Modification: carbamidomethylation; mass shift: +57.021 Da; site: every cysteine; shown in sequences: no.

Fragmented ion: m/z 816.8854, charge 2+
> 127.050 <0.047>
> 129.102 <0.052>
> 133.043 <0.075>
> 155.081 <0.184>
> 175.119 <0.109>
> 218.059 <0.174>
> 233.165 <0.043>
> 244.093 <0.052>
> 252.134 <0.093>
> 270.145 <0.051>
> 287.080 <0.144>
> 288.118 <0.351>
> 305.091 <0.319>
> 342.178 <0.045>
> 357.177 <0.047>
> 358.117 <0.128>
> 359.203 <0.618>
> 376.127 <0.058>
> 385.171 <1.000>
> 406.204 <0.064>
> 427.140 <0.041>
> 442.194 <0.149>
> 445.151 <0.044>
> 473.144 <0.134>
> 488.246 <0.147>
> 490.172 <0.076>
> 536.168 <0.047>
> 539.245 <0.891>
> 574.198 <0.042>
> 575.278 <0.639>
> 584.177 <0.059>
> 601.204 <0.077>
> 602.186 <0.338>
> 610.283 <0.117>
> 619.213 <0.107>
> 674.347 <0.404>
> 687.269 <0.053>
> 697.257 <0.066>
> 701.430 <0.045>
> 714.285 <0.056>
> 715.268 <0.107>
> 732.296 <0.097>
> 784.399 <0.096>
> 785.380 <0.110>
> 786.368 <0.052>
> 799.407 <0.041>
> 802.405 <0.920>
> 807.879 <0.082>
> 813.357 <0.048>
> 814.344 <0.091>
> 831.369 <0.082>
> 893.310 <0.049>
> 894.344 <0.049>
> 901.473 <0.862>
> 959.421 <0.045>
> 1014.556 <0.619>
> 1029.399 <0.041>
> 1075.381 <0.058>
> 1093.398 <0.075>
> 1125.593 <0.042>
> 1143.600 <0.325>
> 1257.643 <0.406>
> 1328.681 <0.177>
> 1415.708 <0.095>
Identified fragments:
133.043	a1
175.119	y1
218.059	b2
244.093	NE internal
287.080	b3-H2O
305.091	b3
342.178	y3-NH3
357.177	NEL internal
358.117	b4-H2O
359.203	y3
376.127	b4
473.144	b5-NH3
488.246	y4
490.172	b5
575.278	y5
601.204	b6-H2O
602.186	b6-NH3
619.213	b6
674.347	y6
714.285	b7-H2O
715.268	b7-NH3
732.296	b7
784.399	y7-H2O
785.380	y7-NH3
802.405	y7
807.879	precursor-H2O^2
813.357	b8-H2O
814.344	b8-NH3
831.369	b8
901.473	y8
959.421	b9
1014.556	y9
1125.593	y10-H2O
1143.600	y10
1257.643	y11
1328.681	y12
1415.708	y13
Peptide: CGSANELVQVSEPSR
Probability correct: 99%
Mods: only the fixed ones
Elemental formula: C65H109N21O26S
Mass error: -0.7 ppm
Intensity explained: 68%
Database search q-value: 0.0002
Taxon: Stylophora pistillata
Neutral mass: 1631.756 Da
Stretches of unproven order: C1-G2, P13-S14

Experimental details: The sample analysed here came from Stylophora pistillata. Sample details: material: whole body tissue; treatment: seawater pCO2 ~940 ppm; time: 62 days; medium: seawater at 28 C; method: Q Exactive HF, label-free. Digestion enzyme: trypsin. Fragmentation mode: HCD.